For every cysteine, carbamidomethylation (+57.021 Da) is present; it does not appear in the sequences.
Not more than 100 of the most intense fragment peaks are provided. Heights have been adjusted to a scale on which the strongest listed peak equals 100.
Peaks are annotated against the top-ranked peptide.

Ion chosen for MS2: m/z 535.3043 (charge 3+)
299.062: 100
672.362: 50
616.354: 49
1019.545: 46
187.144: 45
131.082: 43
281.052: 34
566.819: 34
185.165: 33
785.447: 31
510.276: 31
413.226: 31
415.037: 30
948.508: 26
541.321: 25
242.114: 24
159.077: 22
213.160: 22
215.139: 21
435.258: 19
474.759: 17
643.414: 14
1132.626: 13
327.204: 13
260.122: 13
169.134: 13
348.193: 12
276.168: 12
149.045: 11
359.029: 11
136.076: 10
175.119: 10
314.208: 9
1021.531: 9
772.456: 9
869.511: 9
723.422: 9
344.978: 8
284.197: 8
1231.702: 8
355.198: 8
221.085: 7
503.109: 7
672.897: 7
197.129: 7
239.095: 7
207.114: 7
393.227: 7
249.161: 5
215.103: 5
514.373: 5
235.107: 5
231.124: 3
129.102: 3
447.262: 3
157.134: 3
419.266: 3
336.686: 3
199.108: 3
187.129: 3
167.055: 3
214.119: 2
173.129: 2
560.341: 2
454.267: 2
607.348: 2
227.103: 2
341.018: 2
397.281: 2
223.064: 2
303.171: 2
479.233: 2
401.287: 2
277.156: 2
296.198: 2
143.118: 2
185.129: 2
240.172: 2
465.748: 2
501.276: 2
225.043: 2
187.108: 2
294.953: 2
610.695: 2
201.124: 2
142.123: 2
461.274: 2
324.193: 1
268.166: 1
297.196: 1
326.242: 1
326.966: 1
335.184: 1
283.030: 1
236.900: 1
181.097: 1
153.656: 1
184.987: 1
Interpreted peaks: y1 +R = 175.119 | y2 +T = 276.168 | y3 +H = 413.226 | y3^2+ = 207.114 | y4 +K = 541.321 | y5 +M = 672.362 | y5^2+ = 336.686 | y6 +L = 785.447 | y6^2+ = 393.227 | y7 +Y = 948.508 | y7^2+ = 474.759 | y8 +A = 1019.545 | y8^2+ = 510.276 | y9 +I = 1132.626 | y9^2+ = 566.819 | y10 +V = 1231.702 | y10^2+ = 616.354 | y11^2+ +I = 672.897 | y12^2+ +T = 723.422 | b2 +SA = 159.077 | b3 +T = 260.122 | y7-H2O^2+ = 465.748 | y8-H2O^2+ = 501.276 | y10-H2O^2+ = 607.348 | b3-H2O = 242.114 | b4-H2O = 355.198 | b5-H2O = 454.267 | a2 = 131.082 | int IA-CO = 157.134 | int IA = 185.129 | int IV-CO = 185.165 | int TI-CO = 187.144 | int TI-H2O = 197.129 | int IV = 213.160 | int TI = 215.139 | int AY = 235.107 | int YL-CO = 249.161 | int YL = 277.156 | int VIA = 284.197 | int TIV-H2O = 296.198 | int TIV = 314.208 | int IVI = 326.242 | int IAY = 348.193 | int IVIA = 397.281 | int VIAY = 447.262 | int IAYL = 461.274 | int AYLM = 479.233 | Y immonium = 136.076
Call: SATIVIAYLMKHTR
ID confidence: 0.99
Elemental formula: C72H122N20O19S | Theoretical neutral mass: 1602.8916 Da | Precursor mass error: -0.3 ppm | Intensity explained: 66% | Bonds covered: 12 of 13 | Protein: Dual specificity protein phosphatase 10 (DUSP10, Q9Y6W6) | Protein's organism: Homo sapiens

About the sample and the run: Organism(s): Homo sapiens. The peptides result from digestion with trypsin. The peptide ions were fragmented by HCD.